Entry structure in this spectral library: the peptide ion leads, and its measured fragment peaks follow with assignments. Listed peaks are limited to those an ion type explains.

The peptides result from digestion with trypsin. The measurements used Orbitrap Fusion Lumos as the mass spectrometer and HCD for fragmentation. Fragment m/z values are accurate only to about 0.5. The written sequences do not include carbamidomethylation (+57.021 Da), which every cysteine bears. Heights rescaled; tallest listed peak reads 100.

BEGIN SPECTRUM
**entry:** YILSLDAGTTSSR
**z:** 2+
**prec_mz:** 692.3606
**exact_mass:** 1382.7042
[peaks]
249.1,79 a(2)
277.2,32 b(2)
450.4,8 y(4)
459.3,8 b(4)-H2O
477.4,6 b(4)
545.3,9 y(11)-H2O^2
572.5,3 b(5)-H2O
608.5,32 y(6)
679.3,31 y(7)
705.6,3 b(6)
777.4,5 y(8)-NH3
794.5,50 y(8)
795.4,20 y(8) M+1
889.6,4 y(9)-H2O
907.6,35 y(9)
908.5,10 y(9) M+1
994.6,71 y(10)
995.6,27 y(10) M+1
1090.6,6 y(11)-NH3
1107.7,100 y(11)
1108.6,56 y(11) M+1
END SPECTRUM
Confidence: 0.99

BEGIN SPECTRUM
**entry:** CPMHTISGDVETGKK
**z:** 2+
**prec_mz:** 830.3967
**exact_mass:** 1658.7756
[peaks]
230.2,4 a(2)
241.2,6 b(2)-NH3
258.2,12 b(2)
275.3,9 y(2)
332.3,13 y(3)
371.2,12 b(3)-H2O
389.2,33 b(3)
390.3,7 b(3) M+1
433.4,36 y(4)
434.4,6 y(4) M+1
498.3,15 a(4)
526.3,22 b(4)
527.3,7 b(4) M+1
562.4,11 y(5)
599.4,4 a(5)
609.3,8 b(5)-H2O
627.4,27 b(5)
636.7,28 y(12)^2
661.5,22 y(6)
662.5,8 y(6) M+1
702.2,16 y(13)^2
712.5,4 a(6)
722.4,10 b(6)-H2O
740.5,9 b(6)
741.5,10 y(14)-H2O^2
757.7,8 b(14)^2
809.4,5 b(7)-H2O
821.8,100 precursor-H2O^2
827.4,4 b(7)
833.5,15 y(8)
834.5,6 y(8) M+1
920.6,37 y(9)
921.5,17 y(9) M+1
981.5,5 b(9)-H2O
999.5,17 b(9)
1000.5,8 b(9) M+1
1033.6,35 y(10)
1034.6,18 y(10) M+1
1098.5,9 b(10)
1099.5,7 b(10) M+1
1116.7,7 y(11)-H2O
1134.7,55 y(11)
1135.6,34 y(11) M+1
1209.5,6 b(11)-H2O
1227.6,13 b(11)
1228.5,11 b(11) M+1
1253.7,7 y(12)-H2O
1271.7,31 y(12)
1272.7,23 y(12) M+1
1310.6,4 b(12)-H2O
1311.5,4 b(12)-H2O M+1
1328.6,4 b(12)
1367.7,4 b(13)-H2O
1385.6,8 b(13)
1386.6,6 b(13) M+1
1402.7,12 y(13)
1403.7,10 y(13) M+1
END SPECTRUM
Confidence: 0.99

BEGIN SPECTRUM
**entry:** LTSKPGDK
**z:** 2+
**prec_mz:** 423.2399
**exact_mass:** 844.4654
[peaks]
187.2,32 a(2)
197.2,5 b(2)-H2O
215.2,12 b(2)
262.2,4 y(2)
284.2,5 b(3)-H2O
319.2,7 y(3)
366.9,37 y(7)^2
398.2,13 y(4)-H2O
414.4,15 precursor-H2O^2
416.3,100 y(4)
417.2,21 y(4) M+1
544.3,11 y(5)
545.3,4 y(5) M+1
613.4,6 y(6)-H2O
631.4,88 y(6)
632.4,26 y(6) M+1
699.3,4 b(7)
714.4,8 y(7)-H2O
732.4,78 y(7)
733.4,32 y(7) M+1
END SPECTRUM
Confidence: 0.99

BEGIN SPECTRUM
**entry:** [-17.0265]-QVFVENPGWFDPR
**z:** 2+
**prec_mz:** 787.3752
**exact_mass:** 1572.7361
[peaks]
175.2,3 y(1)
272.2,100 y(2)
341.2,17 b(3)-NH3
358.2,26 b(3)
359.2,8 b(3) M+1
440.2,15 b(4)-NH3
457.3,15 b(4)
534.4,7 y(4)
569.2,3 b(5)-NH3
586.3,7 b(5)
683.3,6 b(6)-NH3
700.4,4 b(6)
720.3,4 y(5)
759.4,4 y(6)-H2O
777.4,9 y(6)
837.4,4 b(8)-NH3
857.4,3 y(7)-NH3
874.5,52 y(7)
875.4,18 y(7) M+1
988.5,22 y(8)
989.6,7 y(8) M+1
1117.6,29 y(9)
1118.6,12 y(9) M+1
1216.6,4 y(10)
1285.6,3 b(11)-NH3
END SPECTRUM
Confidence: 0.99

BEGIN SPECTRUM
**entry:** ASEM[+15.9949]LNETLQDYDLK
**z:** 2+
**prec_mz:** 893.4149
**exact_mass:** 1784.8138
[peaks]
260.2,40 y(2) or a(3)
270.1,26 b(3)-H2O
288.1,31 b(3)
357.2,16 y(3)-H2O
375.2,49 y(3)
417.2,29 b(4)-H2O
435.2,28 b(4)
538.3,31 y(4)
548.2,14 b(5)
653.3,53 y(5)
654.3,13 y(5) M+1
781.4,36 y(6)
782.6,17 y(6) M+1
791.4,15 b(7)
995.5,52 y(8)
996.5,35 y(8) M+1
1124.7,56 y(9)
1125.6,38 y(9) M+1
1221.6,17 y(10)-NH3
1238.6,100 y(10)
1239.6,44 y(10) M+1
1333.7,16 y(11)-H2O
1351.8,45 y(11)
1352.8,26 y(11) M+1
END SPECTRUM
Confidence: 0.99